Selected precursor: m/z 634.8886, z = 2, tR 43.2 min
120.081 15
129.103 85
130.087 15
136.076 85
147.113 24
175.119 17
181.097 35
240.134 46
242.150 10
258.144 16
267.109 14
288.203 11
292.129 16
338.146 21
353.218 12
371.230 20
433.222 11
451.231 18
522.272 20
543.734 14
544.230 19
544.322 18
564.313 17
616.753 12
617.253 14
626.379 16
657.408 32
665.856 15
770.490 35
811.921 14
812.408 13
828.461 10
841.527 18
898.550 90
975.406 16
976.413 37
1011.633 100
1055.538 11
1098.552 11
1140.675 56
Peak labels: {"175.119": "y1", "240.134": "b2-H2O", "242.150": "int LQ", "258.144": "b2", "288.203": "y2", "353.218": "b3-H2O", "371.230": "b3", "544.322": "y4", "626.379": "prec-NH3++", "657.408": "y5", "770.490": "y6", "841.527": "y7", "898.550": "y8", "1011.633": "y9", "1140.675": "y10"}
Putative peptide: KEIGALLQQLR
ID confidence: 0.99
PTMs: none
Elemental formula: C56H101N17O16
Theoretical neutral mass: 1267.7612 Da
Explained intensity: 47%
Bonds covered: 9 of 10
Taxon: Homo sapiens
Precursor neutral mass: 1267.763 Da
Order taken from the database: none

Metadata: In terms of species, the sample is from Homo sapiens. Fragment ions were generated by HCD.